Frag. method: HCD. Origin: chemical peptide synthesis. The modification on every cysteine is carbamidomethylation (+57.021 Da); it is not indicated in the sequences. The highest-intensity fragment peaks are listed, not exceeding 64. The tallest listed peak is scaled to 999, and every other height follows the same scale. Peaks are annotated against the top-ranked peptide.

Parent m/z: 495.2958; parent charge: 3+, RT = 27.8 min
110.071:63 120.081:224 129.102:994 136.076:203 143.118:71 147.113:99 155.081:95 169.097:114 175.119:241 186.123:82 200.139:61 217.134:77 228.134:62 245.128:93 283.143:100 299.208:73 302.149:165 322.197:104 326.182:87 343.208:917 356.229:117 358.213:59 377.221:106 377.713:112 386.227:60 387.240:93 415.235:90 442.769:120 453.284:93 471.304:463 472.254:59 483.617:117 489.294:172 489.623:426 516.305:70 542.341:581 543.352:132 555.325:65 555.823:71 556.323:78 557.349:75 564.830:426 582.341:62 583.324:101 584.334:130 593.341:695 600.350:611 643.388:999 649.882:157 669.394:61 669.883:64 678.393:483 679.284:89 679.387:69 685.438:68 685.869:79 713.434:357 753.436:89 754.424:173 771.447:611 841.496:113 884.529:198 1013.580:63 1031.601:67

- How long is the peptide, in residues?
  Residues: 14.

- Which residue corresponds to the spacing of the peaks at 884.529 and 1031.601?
  The gap amounts to 147.072; the matching residue is phenylalanine (F) at residue mass 147.068.

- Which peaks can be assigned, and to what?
  Imm-F	120.081
internal GP	155.081
b2-NH3	169.097
y1	175.119
b2	186.123
internal AK	200.139
internal PF-CO	217.134
internal GLG	228.134
internal PF	245.128
b3	299.208
internal GPF	302.149
y6²⁺	322.197
y3-NH3	326.182
y3	343.208
b4	356.229
internal PFL	358.213
y7-H2O²⁺	377.221
y7-NH3²⁺	377.713
y7²⁺	386.227
internal LGPF	415.235
y8²⁺	442.769
b5	453.284
y4	471.304
precursor-H2O³⁺	489.294
precursor-NH3³⁺	489.623
y9²⁺	516.305
y5	542.341
y10-H2O²⁺	555.823
y10-NH3²⁺	556.323
y10²⁺	564.830
b6-H2O	582.341
b6-NH3	583.324
y11-H2O²⁺	584.334
y11²⁺	593.341
b6	600.350
y6	643.388
y12²⁺	649.882
y13-H2O²⁺	669.394
y13-NH3²⁺	669.883
y13²⁺	678.393
a7	685.438
b7	713.434
y7-H2O	753.436
y7-NH3	754.424
y7	771.447
b8	841.496
y8	884.529
b10	1013.580
y9	1031.601

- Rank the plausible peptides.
  KGLGPFLQTAKPAR
Confidence: 0.99
Competing matches: none

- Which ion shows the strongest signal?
  It is y6 at m/z 643.388: the last 6 residues (TAKPAR), charge 1+.

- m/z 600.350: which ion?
  For m/z 600.350, the assignment is b6: the first 6 residues (KGLGPF), charge 1+.

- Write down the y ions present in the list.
  y1, y3, y4, y5, y6, y7, y8, y9, y10, y11, y12 and y13.

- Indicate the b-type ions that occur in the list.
  b2, b3, b4, b5, b6, b7, b8 and b10.